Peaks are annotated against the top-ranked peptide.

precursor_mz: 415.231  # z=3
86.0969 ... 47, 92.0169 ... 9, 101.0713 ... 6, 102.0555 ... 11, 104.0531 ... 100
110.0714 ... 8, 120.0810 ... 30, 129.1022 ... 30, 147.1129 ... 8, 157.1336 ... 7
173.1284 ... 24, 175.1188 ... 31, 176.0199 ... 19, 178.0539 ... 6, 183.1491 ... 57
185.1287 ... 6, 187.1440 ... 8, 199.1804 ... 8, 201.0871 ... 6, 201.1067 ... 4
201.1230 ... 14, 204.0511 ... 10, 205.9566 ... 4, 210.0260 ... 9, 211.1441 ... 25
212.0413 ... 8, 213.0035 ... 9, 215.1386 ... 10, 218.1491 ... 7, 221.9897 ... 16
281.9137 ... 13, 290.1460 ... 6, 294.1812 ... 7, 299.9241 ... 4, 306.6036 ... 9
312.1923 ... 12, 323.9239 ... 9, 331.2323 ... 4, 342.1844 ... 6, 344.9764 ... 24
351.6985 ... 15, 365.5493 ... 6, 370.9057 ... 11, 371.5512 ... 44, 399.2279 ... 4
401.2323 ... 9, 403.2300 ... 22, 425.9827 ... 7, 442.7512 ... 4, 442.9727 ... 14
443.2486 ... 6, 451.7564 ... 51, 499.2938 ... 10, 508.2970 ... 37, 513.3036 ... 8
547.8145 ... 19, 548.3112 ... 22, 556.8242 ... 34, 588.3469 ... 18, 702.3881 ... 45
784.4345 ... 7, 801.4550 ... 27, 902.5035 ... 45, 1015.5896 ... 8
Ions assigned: y1 +R 175.1188 | y2 +D 290.1460 | y3 +L 403.2300 | y5 +GK 588.3469 | y6 +N 702.3881 | y6 2+ 351.6985 | y7 +V 801.4550 | y7 2+ 401.2323 | y8 +T 902.5035 | y8 2+ 451.7564 | y9 +L 1015.5896 | y9 2+ 508.2970 | y10 2+ +P 556.8242 | y10 3+ 371.5512 | b3 +MPL 342.1844 | y7-NH3 784.4345 | y8-H2O 2+ 442.7512 | y9-H2O 2+ 499.2938 | y10-H2O 2+ 547.8145 | y10-NH3 2+ 548.3112 | a2 201.1067 | internal-TV-CO 173.1284 | internal-PL-CO 183.1491 | internal-LT-CO 187.1440 | internal-TV 201.1230 | internal-PL 211.1441 | internal-LT 215.1386 | internal-PLT-H2O 294.1812 | internal-PLT 312.1923 | imm. L/I 86.0969 | imm. M 104.0531
Proposed peptides:
1. MPLTVNGKLDR [0.99]
Formula: C53H94N16O16S | Explained intensity: 70% | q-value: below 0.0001 | Protein match: Pyoverdine synthetase D (pvdD, Q9I182) | Organism: Pseudomonas aeruginosa | Observed mass: 1242.671 Da

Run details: The biological material was derived from Pseudomonas aeruginosa PAO1. The sample: strain: PAO1; material: cell lysate; medium: iron-starvation medium. Proteins were proteolysed with trypsin. The experiment used Q Exactive as its mass spectrometer.